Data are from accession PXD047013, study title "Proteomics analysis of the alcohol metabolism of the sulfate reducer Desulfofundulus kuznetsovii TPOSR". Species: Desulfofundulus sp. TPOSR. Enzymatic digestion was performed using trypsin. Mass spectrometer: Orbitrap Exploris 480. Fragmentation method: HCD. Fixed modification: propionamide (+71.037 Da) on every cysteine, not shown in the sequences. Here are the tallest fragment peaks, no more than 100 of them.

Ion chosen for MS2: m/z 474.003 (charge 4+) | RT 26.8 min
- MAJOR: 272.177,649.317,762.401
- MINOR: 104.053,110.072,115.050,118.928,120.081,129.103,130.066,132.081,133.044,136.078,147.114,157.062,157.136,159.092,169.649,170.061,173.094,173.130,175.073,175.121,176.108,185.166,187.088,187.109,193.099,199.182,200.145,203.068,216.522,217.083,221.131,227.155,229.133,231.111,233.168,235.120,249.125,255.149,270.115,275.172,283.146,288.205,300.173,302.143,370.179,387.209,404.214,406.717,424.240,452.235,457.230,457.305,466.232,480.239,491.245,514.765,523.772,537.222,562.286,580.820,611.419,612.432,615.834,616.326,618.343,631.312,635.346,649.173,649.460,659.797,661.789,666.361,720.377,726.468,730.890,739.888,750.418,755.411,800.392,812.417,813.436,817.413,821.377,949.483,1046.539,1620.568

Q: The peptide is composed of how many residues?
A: Residue count: 18.

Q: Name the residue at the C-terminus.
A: Residue: arginine (R).

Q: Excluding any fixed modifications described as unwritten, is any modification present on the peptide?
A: No.

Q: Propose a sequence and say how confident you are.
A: SDVIFTALPHGHAMAVAR [99%]

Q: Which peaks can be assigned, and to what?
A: 523.772 is y10²⁺, 120.081 is imm F, 562.286 is b5, 666.361 is y13²⁺, 203.068 is b2, 812.417 is y8, 615.834 is y12²⁺, 175.121 is y1, 1046.539 is y10, 739.888 is y14²⁺, 175.073 is a2, 406.717 is y8²⁺, 110.072 is imm H, 755.411 is y7, 618.343 is y6, 730.890 is y14-H2O²⁺, 949.483 is y9, 229.133 is y2-NH3, 387.209 is y11³⁺, 104.053 is imm M

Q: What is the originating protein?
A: N-acetyl-gamma-glutamyl-phosphate reductase (argC, A0A1M6J209, Desulfofundulus thermosubterraneus), residues 75 to 92.